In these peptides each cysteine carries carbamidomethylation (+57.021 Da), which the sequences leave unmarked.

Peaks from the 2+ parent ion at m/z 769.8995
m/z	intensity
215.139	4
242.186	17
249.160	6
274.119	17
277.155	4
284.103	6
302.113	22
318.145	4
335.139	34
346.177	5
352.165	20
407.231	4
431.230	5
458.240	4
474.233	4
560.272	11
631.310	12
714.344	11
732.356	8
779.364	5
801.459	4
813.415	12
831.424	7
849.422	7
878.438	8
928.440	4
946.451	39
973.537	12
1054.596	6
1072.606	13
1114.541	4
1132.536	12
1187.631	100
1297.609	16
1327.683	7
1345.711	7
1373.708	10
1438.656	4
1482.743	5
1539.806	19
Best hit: LKPGYLEATVDWF
Match confidence: confident
Formula: C75H107N15O20; Monoisotopic mass: 1537.7817 Da; Error: +1.8 ppm; Share of listed intensity explained: 47%; Backbone bonds with an ion: 5 of 12; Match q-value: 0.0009; Protein match: Inorganic pyrophosphatase (Ppa1, Q9D819); Residues whose order the peaks leave open: L1-K2, P3-T9
Annotated peaks:
215.139	4	none
242.186	17	b2
249.160	6	none
274.119	17	none
277.155	4	none
284.103	6	none
302.113	22	none
318.145	4	int PGY
335.139	34	none
346.177	5	none
352.165	20	y2
407.231	4	none
431.230	5	int PGYL
458.240	4	none
474.233	4	none
560.272	11	int PGYLE
631.310	12	int PGYLEA
714.344	11	none
732.356	8	none
779.364	5	none
801.459	4	none
813.415	12	none
831.424	7	none
849.422	7	none
878.438	8	none
928.440	4	none
946.451	39	none
973.537	12	b9
1054.596	6	b10-H2O
1072.606	13	b10
1114.541	4	none
1132.536	12	none
1187.631	100	b11
1297.609	16	y11
1327.683	7	none
1345.711	7	a12
1373.708	10	b12
1438.656	4	none
1482.743	5	none
1539.806	19	none

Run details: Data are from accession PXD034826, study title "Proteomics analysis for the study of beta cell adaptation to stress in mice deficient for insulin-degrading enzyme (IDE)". The sample was obtained from Mus musculus. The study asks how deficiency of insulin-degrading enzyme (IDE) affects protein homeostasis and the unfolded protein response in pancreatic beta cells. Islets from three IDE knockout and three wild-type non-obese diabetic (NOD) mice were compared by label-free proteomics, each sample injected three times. The enzyme used for digestion was trypsin. Measurements were performed with timsTOF as the instrument. Fragment m/z values are singly charged equivalents where a charge could be assigned, and as recorded otherwise.